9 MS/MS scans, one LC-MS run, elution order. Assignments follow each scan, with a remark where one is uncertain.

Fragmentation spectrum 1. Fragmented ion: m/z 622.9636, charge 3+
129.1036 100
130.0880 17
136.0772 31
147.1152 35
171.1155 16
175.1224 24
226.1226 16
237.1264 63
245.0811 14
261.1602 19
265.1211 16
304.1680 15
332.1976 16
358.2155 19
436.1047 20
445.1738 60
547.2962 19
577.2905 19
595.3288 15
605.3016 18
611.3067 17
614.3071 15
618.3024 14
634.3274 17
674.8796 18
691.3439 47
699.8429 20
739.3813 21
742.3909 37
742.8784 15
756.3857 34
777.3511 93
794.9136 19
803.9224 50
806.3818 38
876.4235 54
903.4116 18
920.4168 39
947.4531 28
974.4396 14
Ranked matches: {"KQEEFDVANN(+0.98)GSSQANK": "98%"}
Mass error: +16.0 ppm | Explained intensity: 48% | Order not fixed by the main ion series: K1-D6, S13-Q14
What each peak is:
129.1036 100 y1-H2O
130.0880 17 y1-NH3
136.0772 31 none
147.1152 35 y1
171.1155 16 none
175.1224 24 none
226.1226 16 none
237.1264 63 none
245.0811 14 none
261.1602 19 y2
265.1211 16 none
304.1680 15 none
332.1976 16 y3
358.2155 19 a3
436.1047 20 none
445.1738 60 none
547.2962 19 y5
577.2905 19 none
595.3288 15 none
605.3016 18 none
611.3067 17 none
614.3071 15 none
618.3024 14 none
634.3274 17 y6
674.8796 18 none
691.3439 47 y7
699.8429 20 none
739.3813 21 none
742.3909 37 none
742.8784 15 none
756.3857 34 none
777.3511 93 b6
794.9136 19 none
803.9224 50 none
806.3818 38 y8
876.4235 54 b7
903.4116 18 none
920.4168 39 y9
947.4531 28 b8
974.4396 14 y10-NH3

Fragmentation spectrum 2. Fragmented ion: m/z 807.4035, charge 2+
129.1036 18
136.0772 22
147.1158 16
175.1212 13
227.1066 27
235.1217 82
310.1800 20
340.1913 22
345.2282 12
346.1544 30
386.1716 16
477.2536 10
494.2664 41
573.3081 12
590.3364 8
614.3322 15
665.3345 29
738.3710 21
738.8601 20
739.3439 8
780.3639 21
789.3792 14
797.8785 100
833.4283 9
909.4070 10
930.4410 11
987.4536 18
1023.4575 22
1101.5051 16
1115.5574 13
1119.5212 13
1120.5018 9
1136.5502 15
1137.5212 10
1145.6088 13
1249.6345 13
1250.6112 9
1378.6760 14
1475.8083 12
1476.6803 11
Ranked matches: {"AAQDIKDEEPGDLGR": "90%"}
Mass error: +14.3 ppm | Explained intensity: 11% | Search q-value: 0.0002 | Order not fixed by the main ion series: A1-D4, I5-K6, D7-E9, P10-D12, L13-G14
What each peak is:
129.1036 18 none
136.0772 22 none
147.1158 16 none
175.1212 13 y1
227.1066 27 none
235.1217 82 none
310.1800 20 none
340.1913 22 none
345.2282 12 y3
346.1544 30 none
386.1716 16 b4
477.2536 10 none
494.2664 41 none
573.3081 12 none
590.3364 8 none
614.3322 15 y6
665.3345 29 none
738.3710 21 none
738.8601 20 none
739.3439 8 none
780.3639 21 none
789.3792 14 none
797.8785 100 none
833.4283 9 none
909.4070 10 none
930.4410 11 none
987.4536 18 y9
1023.4575 22 none
1101.5051 16 none
1115.5574 13 none
1119.5212 13 none
1120.5018 9 none
1136.5502 15 none
1137.5212 10 b11-NH3
1145.6088 13 none
1249.6345 13 none
1250.6112 9 none
1378.6760 14 none
1475.8083 12 none
1476.6803 11 none

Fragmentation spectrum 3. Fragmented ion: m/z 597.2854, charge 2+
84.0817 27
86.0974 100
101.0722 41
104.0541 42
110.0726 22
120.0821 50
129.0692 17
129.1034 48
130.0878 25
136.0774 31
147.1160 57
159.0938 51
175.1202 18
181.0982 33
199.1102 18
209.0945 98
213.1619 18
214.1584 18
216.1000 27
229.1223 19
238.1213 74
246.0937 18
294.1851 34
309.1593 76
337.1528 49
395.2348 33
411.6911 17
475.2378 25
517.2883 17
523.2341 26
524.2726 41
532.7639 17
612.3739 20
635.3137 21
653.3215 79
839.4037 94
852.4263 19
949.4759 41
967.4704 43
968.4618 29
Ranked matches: {"EPGAWEETFK": "99%"}
Mass error: +13.6 ppm | Explained intensity: 58% | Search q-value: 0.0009 | Order not fixed by the main ion series: G3-A4
What each peak is:
84.0817 27 imm K-NH3
86.0974 100 none
101.0722 41 internal GA-CO
104.0541 42 none
110.0726 22 none
120.0821 50 imm F
129.0692 17 internal GA
129.1034 48 y1-H2O
130.0878 25 y1-NH3
136.0774 31 none
147.1160 57 y1
159.0938 51 imm W
175.1202 18 none
181.0982 33 none
199.1102 18 a2
209.0945 98 b2-H2O
213.1619 18 none
214.1584 18 none
216.1000 27 none
229.1223 19 none
238.1213 74 none
246.0937 18 none
294.1851 34 y2
309.1593 76 none
337.1528 49 b4-H2O
395.2348 33 y3
411.6911 17 y6-NH3(2+)
475.2378 25 none
517.2883 17 none
523.2341 26 b5-H2O
524.2726 41 y4
532.7639 17 y9(2+)
612.3739 20 none
635.3137 21 y5-H2O
653.3215 79 y5
839.4037 94 y6
852.4263 19 none
949.4759 41 none
967.4704 43 y8
968.4618 29 none

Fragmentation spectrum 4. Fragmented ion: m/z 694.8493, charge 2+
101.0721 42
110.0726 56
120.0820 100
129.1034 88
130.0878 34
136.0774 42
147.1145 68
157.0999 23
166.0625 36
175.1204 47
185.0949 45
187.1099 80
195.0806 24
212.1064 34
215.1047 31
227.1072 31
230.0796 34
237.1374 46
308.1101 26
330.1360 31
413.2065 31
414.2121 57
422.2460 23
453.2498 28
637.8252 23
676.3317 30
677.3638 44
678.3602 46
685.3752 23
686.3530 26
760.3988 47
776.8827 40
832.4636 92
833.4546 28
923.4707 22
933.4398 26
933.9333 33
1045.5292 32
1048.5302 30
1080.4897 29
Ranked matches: {"NPETDPEALFQK": "99%"}
Mass error: +15.9 ppm | Explained intensity: 34% | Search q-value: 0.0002 | Order not fixed by the main ion series: T4-D5, P6-L9, F10-Q11
What each peak is:
101.0721 42 imm Q
110.0726 56 none
120.0820 100 imm F
129.1034 88 y1-H2O
130.0878 34 y1-NH3
136.0774 42 none
147.1145 68 y1
157.0999 23 none
166.0625 36 none
175.1204 47 none
185.0949 45 none
187.1099 80 none
195.0806 24 b2-NH3
212.1064 34 b2
215.1047 31 none
227.1072 31 none
230.0796 34 none
237.1374 46 none
308.1101 26 none
330.1360 31 none
413.2065 31 none
414.2121 57 none
422.2460 23 y3
453.2498 28 none
637.8252 23 y11(2+)
676.3317 30 none
677.3638 44 none
678.3602 46 none
685.3752 23 none
686.3530 26 none
760.3988 47 none
776.8827 40 none
832.4636 92 y7
833.4546 28 none
923.4707 22 none
933.4398 26 none
933.9333 33 none
1045.5292 32 none
1048.5302 30 y9
1080.4897 29 none

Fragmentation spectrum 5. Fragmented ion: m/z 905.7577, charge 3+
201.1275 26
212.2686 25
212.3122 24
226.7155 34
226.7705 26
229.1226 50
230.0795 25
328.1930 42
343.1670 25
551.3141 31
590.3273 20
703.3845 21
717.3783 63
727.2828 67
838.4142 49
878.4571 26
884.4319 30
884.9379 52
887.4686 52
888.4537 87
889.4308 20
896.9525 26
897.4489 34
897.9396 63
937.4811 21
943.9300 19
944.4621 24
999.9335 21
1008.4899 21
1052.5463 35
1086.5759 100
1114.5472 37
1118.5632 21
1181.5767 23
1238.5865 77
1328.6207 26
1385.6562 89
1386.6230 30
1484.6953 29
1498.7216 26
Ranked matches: {"NDITAWQEC(+57.02)VNNSMAQ(+0.98)LEHQAVR": "20%", "NDITAWQEC(+57.02)VNNSMAQLEHQ(+0.98)AVR": "15%", "NDITAWQEC(+57.02)VN(+0.98)NSMAQLEHQAVR": "10%", "NDITAWQEC(+57.02)VNN(+0.98)SMAQLEHQAVR": "10%", "something else": "45%"}
What each peak is, taking the likeliest candidate:
201.1275 26 none
212.2686 25 none
212.3122 24 none
226.7155 34 none
226.7705 26 none
229.1226 50 none
230.0795 25 b2
328.1930 42 y3-NH3
343.1670 25 b3
551.3141 31 none
590.3273 20 none
703.3845 21 none
717.3783 63 none
727.2828 67 none
838.4142 49 none
878.4571 26 none
884.4319 30 none
884.9379 52 none
887.4686 52 none
888.4537 87 none
889.4308 20 none
896.9525 26 none
897.4489 34 none
897.9396 63 none
937.4811 21 none
943.9300 19 y16(2+)
944.4621 24 none
999.9335 21 none
1008.4899 21 none
1052.5463 35 y9
1086.5759 100 none
1114.5472 37 none
1118.5632 21 none
1181.5767 23 none
1238.5865 77 none
1328.6207 26 none
1385.6562 89 none
1386.6230 30 none
1484.6953 29 none
1498.7216 26 y13

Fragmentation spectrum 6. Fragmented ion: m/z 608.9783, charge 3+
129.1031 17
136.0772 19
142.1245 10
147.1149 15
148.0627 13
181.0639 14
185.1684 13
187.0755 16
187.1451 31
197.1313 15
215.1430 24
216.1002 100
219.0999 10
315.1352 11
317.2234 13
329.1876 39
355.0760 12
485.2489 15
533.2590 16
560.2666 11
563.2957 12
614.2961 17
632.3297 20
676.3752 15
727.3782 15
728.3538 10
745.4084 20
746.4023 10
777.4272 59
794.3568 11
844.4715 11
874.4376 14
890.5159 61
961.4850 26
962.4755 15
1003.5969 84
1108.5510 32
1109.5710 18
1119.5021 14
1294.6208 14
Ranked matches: {"ITTGSAWFSFLESHNK": "99%"}
Mass error: +15.8 ppm | Explained intensity: 38% | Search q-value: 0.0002 | Order not fixed by the main ion series: I1-T2, T3-A6, S13-N15
What each peak is:
129.1031 17 y1-H2O
136.0772 19 none
142.1245 10 none
147.1149 15 y1
148.0627 13 none
181.0639 14 none
185.1684 13 none
187.0755 16 none
187.1451 31 a2
197.1313 15 b2-H2O
215.1430 24 b2
216.1002 100 internal GSA
219.0999 10 none
315.1352 11 none
317.2234 13 none
329.1876 39 none
355.0760 12 none
485.2489 15 y4
533.2590 16 none
560.2666 11 none
563.2957 12 none
614.2961 17 y5
632.3297 20 none
676.3752 15 none
727.3782 15 y6
728.3538 10 none
745.4084 20 none
746.4023 10 none
777.4272 59 none
794.3568 11 none
844.4715 11 none
874.4376 14 y7
890.5159 61 none
961.4850 26 y8
962.4755 15 none
1003.5969 84 none
1108.5510 32 y9
1109.5710 18 none
1119.5021 14 none
1294.6208 14 y10

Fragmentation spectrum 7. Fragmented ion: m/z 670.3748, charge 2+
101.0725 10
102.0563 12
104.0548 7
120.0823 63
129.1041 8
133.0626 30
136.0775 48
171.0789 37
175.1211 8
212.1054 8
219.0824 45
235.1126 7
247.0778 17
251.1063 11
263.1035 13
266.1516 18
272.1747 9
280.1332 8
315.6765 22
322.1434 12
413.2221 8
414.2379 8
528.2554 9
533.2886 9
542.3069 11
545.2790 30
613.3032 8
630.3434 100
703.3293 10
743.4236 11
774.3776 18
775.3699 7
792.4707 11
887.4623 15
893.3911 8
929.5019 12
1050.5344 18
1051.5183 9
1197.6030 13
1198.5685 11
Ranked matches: {"ATFDLSLFVAQK": "55%", "something else": "45%"}
What each peak is:
101.0725 10 imm Q
102.0563 12 none
104.0548 7 none
120.0823 63 imm F
129.1041 8 none
133.0626 30 none
136.0775 48 none
171.0789 37 none
175.1211 8 none
212.1054 8 none
219.0824 45 none
235.1126 7 none
247.0778 17 none
251.1063 11 none
263.1035 13 none
266.1516 18 none
272.1747 9 none
280.1332 8 none
315.6765 22 none
322.1434 12 none
413.2221 8 none
414.2379 8 none
528.2554 9 none
533.2886 9 none
542.3069 11 none
545.2790 30 none
613.3032 8 none
630.3434 100 none
703.3293 10 none
743.4236 11 none
774.3776 18 none
775.3699 7 none
792.4707 11 y7
887.4623 15 none
893.3911 8 none
929.5019 12 none
1050.5344 18 none
1051.5183 9 none
1197.6030 13 none
1198.5685 11 none

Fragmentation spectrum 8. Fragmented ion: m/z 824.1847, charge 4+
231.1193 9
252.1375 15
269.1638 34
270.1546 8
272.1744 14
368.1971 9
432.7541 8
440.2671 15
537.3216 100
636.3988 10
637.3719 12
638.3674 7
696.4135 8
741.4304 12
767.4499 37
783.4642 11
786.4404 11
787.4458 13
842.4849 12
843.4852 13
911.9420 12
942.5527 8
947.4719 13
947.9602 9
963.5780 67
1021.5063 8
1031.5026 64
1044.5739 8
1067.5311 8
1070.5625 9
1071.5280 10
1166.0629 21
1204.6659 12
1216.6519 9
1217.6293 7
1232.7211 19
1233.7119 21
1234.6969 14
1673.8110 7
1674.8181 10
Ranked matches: {"KPAAGLSAAPVPTAPAAGAPLMDFGNDFVPPAPR and a sodium ion in place of a proton (+21.982 Da), position not fixed by the fragments": "40%", "something else": "60%"}
What each peak is:
231.1193 9 none
252.1375 15 none
269.1638 34 y5(2+)
270.1546 8 none
272.1744 14 y2
368.1971 9 internal PAAGA
432.7541 8 b10(2+)
440.2671 15 y4
537.3216 100 y5
636.3988 10 y6
637.3719 12 none
638.3674 7 none
696.4135 8 b8
741.4304 12 none
767.4499 37 b9
783.4642 11 y7
786.4404 11 none
787.4458 13 none
842.4849 12 none
843.4852 13 none
911.9420 12 y17(2+)
942.5527 8 none
947.4719 13 y18(2+)
947.9602 9 none
963.5780 67 b11
1021.5063 8 none
1031.5026 64 y20(2+)
1044.5739 8 none
1067.5311 8 none
1070.5625 9 none
1071.5280 10 none
1166.0629 21 y23(2+)
1204.6659 12 none
1216.6519 9 none
1217.6293 7 none
1232.7211 19 b14
1233.7119 21 none
1234.6969 14 none
1673.8110 7 none
1674.8181 10 none

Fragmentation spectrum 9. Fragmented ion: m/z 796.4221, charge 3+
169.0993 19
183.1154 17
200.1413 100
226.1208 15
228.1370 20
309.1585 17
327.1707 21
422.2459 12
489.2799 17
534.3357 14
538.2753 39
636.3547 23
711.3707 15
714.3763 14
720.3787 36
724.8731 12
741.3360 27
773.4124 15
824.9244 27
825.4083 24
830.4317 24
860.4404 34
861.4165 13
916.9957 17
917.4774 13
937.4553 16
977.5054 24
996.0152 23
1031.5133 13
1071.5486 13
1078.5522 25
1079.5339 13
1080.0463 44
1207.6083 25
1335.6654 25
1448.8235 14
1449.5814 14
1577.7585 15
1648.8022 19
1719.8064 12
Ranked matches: {"NLPAGTLAAQ(+0.98)LQETFGHFGSLGR isolated at M+1": "90%"}
Explained intensity: 67% | Order not fixed by the main ion series: N1-L2, G5-L7, G19-R23
What each peak is:
169.0993 19 internal PA
183.1154 17 none
200.1413 100 a2
226.1208 15 internal PAG
228.1370 20 b2
309.1585 17 none
327.1707 21 internal PAGT
422.2459 12 none
489.2799 17 y5
534.3357 14 none
538.2753 39 none
636.3547 23 y6
711.3707 15 none
714.3763 14 none
720.3787 36 y21(3+)
724.8731 12 y13(2+)
741.3360 27 none
773.4124 15 y7
824.9244 27 y15(2+)
825.4083 24 none
830.4317 24 y8
860.4404 34 y16(2+)
861.4165 13 none
916.9957 17 none
917.4774 13 none
937.4553 16 none
977.5054 24 y9
996.0152 23 y19(2+)
1031.5133 13 y20(2+)
1071.5486 13 y21-NH3(2+)
1078.5522 25 y10
1079.5339 13 none
1080.0463 44 y21(2+)
1207.6083 25 y11
1335.6654 25 y12
1448.8235 14 none
1449.5814 14 none
1577.7585 15 y14
1648.8022 19 y15
1719.8064 12 none

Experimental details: The sample was obtained from Homo sapiens. Recorded for this sample: strain: HK-2; material: cells. Enzymatic digestion was performed using trypsin. Instrument used: Q Exactive. Fragmentation used: HCD.